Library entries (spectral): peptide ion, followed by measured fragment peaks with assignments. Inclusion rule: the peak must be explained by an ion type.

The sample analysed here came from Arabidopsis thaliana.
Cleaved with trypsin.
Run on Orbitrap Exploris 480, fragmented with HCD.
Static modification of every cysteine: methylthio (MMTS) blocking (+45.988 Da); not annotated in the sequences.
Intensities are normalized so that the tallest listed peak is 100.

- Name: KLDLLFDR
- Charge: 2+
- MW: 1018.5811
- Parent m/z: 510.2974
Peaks
891.496 (Intensität 78.3) y(7); 778.411 (Intensität 100.0) y(6); 663.384 (Intensität 51.5) y(5)
550.302 (Intensität 21.3) y(4); 501.788 (Intensität 10.3) precursor-NH3 2+; 437.215 (Intensität 17.0) y(3)
420.190 (Intensität 11.0) y(3)-NH3; 342.203 (Intensität 4.8) int. LDL; 340.188 (Intensität 5.6) b(3)-NH3
242.187 (Intensität 8.7) b(2); 225.161 (Intensität 7.6) b(2)-NH3; 224.177 (Intensität 7.5) b(2)-H2O
214.192 (Intensität 6.1) a(2); 175.119 (Intensität 53.9) y(1); 158.093 (Intensität 7.1) y(1)-NH3
120.081 (Intensität 41.6) imm(F)
Assignment confidence: 99%

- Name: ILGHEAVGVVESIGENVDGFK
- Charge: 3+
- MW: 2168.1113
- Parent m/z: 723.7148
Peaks
1173.633 (Intensität 14.5) b(12)-H2O; 1065.525 (Intensität 31.2) y(10); 978.495 (Intensität 16.9) y(9)
975.568 (Intensität 21.4) b(10); 876.497 (Intensität 82.5) b(9); 865.407 (Intensität 100.0) y(8)
777.427 (Intensität 43.2) b(8); 720.407 (Intensität 20.9) b(7); 679.343 (Intensität 17.4) y(6)
466.232 (Intensität 14.6) y(4); 351.204 (Intensität 25.8) y(3); 147.113 (Intensität 23.8) y(1)
129.103 (Intensität 18.5) y(1)-H2O; 120.081 (Intensität 60.8) imm(F)
Assignment confidence: 90%

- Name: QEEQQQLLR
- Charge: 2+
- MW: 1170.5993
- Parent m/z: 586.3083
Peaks
1043.552 (Intensität 13.1) y(8); 914.508 (Intensität 55.8) y(7); 896.502 (Intensität 6.3) y(7)-H2O
785.465 (Intensität 30.8) y(6); 768.439 (Intensität 14.2) y(6)-NH3; 753.313 (Intensität 4.6) b(6)-H2O
657.406 (Intensität 46.0) y(5); 640.379 (Intensität 7.4) y(5)-NH3; 626.243 (Intensität 6.3) b(5)-NH3
577.304 (Intensität 100.0) precursor-H2O 2+; 529.347 (Intensität 23.1) y(4); 497.200 (Intensität 5.2) b(4)-H2O
401.289 (Intensität 27.1) y(3); 387.153 (Intensität 4.9) b(3); 370.125 (Intensität 8.0) b(3)-NH3
369.142 (Intensität 10.0) b(3)-H2O; 288.204 (Intensität 30.5) y(2); 271.178 (Intensität 5.6) y(2)-NH3
258.110 (Intensität 13.7) b(2); 257.126 (Intensität 6.5) int. QQ; 241.083 (Intensität 25.9) b(2)-NH3
240.099 (Intensität 29.9) b(2)-H2O; 230.114 (Intensität 15.7) a(2); 175.120 (Intensität 56.5) y(1)
158.093 (Intensität 8.1) y(1)-NH3
Assignment confidence: 99%